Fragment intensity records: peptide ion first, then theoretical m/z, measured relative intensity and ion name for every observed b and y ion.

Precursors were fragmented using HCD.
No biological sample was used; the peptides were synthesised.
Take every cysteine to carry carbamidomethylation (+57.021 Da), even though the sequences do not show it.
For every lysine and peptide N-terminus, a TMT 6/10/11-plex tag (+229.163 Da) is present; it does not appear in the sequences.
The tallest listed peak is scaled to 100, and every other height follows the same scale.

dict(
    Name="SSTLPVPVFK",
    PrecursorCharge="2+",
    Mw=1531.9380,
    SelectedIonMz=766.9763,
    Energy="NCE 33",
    m_z=np.array([317.202,376.276,404.234,505.282,514.839,523.344,618.366,622.413,715.419,719.465,814.487,818.534,915.586,1010.608,1028.671,1129.718,1157.677,1216.750]),
    I=np.array([15.0,37.0,13.0,48.0,1.0,37.0,99.0,3.0,9.0,100.0,45.0,5.0,68.0,9.0,6.0,4.0,6.0,4.0]),
    ion=["b1","y1","b2","b3","y7++","y2","b4","y3","b5","y4","b6","y5","y6","b8","y7","y8","b9","y9"]
)

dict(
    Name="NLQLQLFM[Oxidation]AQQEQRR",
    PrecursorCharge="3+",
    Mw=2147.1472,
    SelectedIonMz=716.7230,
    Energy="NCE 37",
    m_z=np.array([166.114,175.119,230.143,294.664,331.220,344.213,358.694,422.723,457.297,458.241,459.279,585.356,588.321,698.440,782.407,826.498,844.438,902.978,915.476,939.582,987.525,1086.651]),
    I=np.array([1.0,45.0,28.0,2.0,3.0,32.0,4.0,4.0,30.0,15.0,8.0,100.0,3.0,55.0,1.0,84.0,4.0,2.0,7.0,39.0,4.0,11.0]),
    ion=["y2++","y1","y3++","y4++","y2","b1","y5++","y6++","b2","y7++","y3","b3","y4","b4","y12++","b5","y6","y14++","y7","b6","b14++","b7"]
)

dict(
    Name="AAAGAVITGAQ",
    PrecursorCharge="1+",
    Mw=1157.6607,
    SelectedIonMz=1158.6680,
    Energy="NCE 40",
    m_z=np.array([147.076,218.114,301.207,372.244,376.183,443.282,500.303,571.340,670.409,783.493]),
    I=np.array([8.0,3.0,58.0,56.0,1.0,38.0,97.0,100.0,25.0,4.0]),
    ion=["y1","y2","b1","b2","y4","b3","b4","b5","b6","b7"]
)

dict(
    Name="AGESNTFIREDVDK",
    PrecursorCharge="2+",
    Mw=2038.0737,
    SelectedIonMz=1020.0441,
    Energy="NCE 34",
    m_z=np.array([301.207,358.229,376.276,487.271,491.303,574.303,590.371,603.327,625.851,667.849,676.375,688.346,705.398,725.362,774.896,776.912,789.394,832.410,834.441,841.433,869.944,936.462,990.542,1049.547,1103.626,1205.648,1351.742,1449.717,1552.817,1663.812]),
    I=np.array([10.0,2.0,100.0,12.0,7.0,3.0,28.0,2.0,2.0,2.0,5.0,6.0,6.0,26.0,3.0,21.0,4.0,62.0,5.0,18.0,4.0,5.0,12.0,4.0,2.0,2.0,2.0,8.0,2.0,12.0]),
    ion=["b1","b2","y1","b3","y2","b4","y3","b9++","y8++","b10++","y9++","b5","y4","b11++","b12++","y11++","b6","b13++","y5","y12++","y13++","b7","y6","b8","y7","b9","y9","b11","y11","b13"]
)

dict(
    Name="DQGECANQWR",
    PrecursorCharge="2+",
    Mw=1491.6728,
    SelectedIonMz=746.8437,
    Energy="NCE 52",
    m_z=np.array([175.119,345.197,361.198,473.256,489.257,530.277,603.300,659.320,674.337,819.350,834.368,890.388,1004.430,1020.432,1148.490]),
    I=np.array([87.0,100.0,16.0,31.0,4.0,35.0,3.0,40.0,3.0,14.0,2.0,2.0,2.0,1.0,2.0]),
    ion=["y1","b1","y2","b2","y3","b3","y4","b4","y5","b5","y6","b6","b7","y8","y9"]
)

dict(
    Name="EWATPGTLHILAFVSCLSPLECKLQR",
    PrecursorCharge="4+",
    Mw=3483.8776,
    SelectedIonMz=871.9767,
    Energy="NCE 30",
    m_z=np.array([175.119,611.825,616.329,636.868,668.367,680.384,717.377,724.909,736.926,760.427,800.775,816.942,833.961,860.458,883.496,909.992,923.510,933.550,972.499,983.526,1019.045,1075.587,1085.583,1107.085,1132.129,1200.658,1272.730,1359.762]),
    I=np.array([5.6,100.0,5.6,8.3,55.6,5.6,13.9,38.9,8.3,30.6,13.9,11.1,13.9,38.9,8.3,27.8,5.6,5.6,8.3,44.4,58.3,91.7,36.1,5.6,41.7,8.3,8.3,5.6]),
    ion=["y1","b9++","b3","y8++","b10++","y9++","b4","b11++","y10++","b12++","y18+++","y11++","b13++","y12++","b14++","y13++","y22+++","y5","b7","y14++","y15++","y16++","b8","b18++","y17++","y18++","y8","y9"]
)